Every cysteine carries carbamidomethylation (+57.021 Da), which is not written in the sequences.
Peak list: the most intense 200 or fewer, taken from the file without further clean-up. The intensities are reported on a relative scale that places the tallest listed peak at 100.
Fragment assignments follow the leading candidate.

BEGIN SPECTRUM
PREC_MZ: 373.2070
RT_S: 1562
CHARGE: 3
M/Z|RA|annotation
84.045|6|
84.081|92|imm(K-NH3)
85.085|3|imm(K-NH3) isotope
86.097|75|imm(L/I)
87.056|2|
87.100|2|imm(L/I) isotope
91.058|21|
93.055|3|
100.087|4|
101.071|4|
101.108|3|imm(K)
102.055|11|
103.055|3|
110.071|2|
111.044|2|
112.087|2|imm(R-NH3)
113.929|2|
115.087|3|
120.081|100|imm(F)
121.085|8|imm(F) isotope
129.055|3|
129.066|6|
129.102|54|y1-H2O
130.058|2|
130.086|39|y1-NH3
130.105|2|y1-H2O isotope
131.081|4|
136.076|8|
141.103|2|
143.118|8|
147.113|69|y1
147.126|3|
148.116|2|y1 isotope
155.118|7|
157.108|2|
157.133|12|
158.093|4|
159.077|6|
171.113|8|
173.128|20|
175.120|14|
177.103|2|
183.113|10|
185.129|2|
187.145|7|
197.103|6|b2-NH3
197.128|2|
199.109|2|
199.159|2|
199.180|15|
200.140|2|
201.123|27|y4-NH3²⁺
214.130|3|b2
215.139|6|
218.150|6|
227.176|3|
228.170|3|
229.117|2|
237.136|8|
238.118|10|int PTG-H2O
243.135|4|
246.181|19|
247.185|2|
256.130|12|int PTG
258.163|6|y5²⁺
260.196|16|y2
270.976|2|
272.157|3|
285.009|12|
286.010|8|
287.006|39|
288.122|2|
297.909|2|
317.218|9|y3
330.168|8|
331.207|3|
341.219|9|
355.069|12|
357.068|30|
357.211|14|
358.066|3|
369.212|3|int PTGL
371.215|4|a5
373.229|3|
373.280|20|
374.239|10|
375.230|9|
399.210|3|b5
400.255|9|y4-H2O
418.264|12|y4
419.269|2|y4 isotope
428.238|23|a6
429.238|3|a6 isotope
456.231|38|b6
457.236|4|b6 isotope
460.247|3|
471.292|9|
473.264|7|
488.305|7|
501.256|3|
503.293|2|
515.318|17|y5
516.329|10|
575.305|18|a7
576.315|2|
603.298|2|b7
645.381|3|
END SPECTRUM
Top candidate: GRGGAGFPTGLK [more likely than not]; else GRGGAGFPTGIK [less likely]

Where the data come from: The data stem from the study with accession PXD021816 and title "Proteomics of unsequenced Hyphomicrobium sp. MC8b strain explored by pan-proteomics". The origin of the sample is Hyphomicrobium sp. MC8b. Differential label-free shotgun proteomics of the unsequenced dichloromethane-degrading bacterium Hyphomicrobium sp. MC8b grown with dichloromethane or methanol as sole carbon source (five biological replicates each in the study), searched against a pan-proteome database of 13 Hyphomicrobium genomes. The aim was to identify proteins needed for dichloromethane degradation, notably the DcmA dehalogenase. Experimental condition: strain: MC8b; material: cells; medium: mineral minimal medium; time: exponential phase; genome: PRJEB40967. Protease: trypsin. Instrument | Q Exactive HF.